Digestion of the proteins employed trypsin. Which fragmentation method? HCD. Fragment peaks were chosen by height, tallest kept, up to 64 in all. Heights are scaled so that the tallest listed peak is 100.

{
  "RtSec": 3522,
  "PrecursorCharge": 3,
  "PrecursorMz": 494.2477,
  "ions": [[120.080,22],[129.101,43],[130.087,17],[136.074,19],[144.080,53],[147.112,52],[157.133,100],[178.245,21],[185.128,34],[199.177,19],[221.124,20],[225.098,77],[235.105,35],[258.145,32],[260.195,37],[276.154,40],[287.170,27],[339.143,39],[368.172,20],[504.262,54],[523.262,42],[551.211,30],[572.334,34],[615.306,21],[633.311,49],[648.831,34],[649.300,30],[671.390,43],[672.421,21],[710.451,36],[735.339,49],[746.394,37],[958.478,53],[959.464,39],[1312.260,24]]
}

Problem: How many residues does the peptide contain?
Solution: It has 13 residues.

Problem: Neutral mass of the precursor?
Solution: Multiplying (m/z − 1.00728) by 3 gives a neutral mass of 1479.721 Da.

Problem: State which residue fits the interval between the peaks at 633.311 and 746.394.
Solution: Gap: 113.083 | Match: leucine or isoleucine (L/I) | Residue mass: 113.084

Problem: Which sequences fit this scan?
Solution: AISHNPDLEVEEK (confidence 99%)

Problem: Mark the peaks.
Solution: 129.10 (y1-H2O), 130.09 (y1-NH3), 147.11 (y1), 157.13 (a2), 185.13 (b2), 225.10 (int(SH)), 258.15 (y2-H2O), 276.15 (y2), 339.14 (int(SHN)), 368.17 (b7 2+), 504.26 (y4), 523.26 (b5), 615.31 (y5-H2O), 633.31 (y5), 735.34 (b7), 746.39 (y6), 958.48 (y8), 959.46 (b9-H2O)

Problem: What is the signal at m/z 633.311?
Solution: Peak at m/z 633.311, assigned y5: the last 5 residues (EVEEK), charge 1+.

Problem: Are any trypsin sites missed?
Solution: No missed cleavages.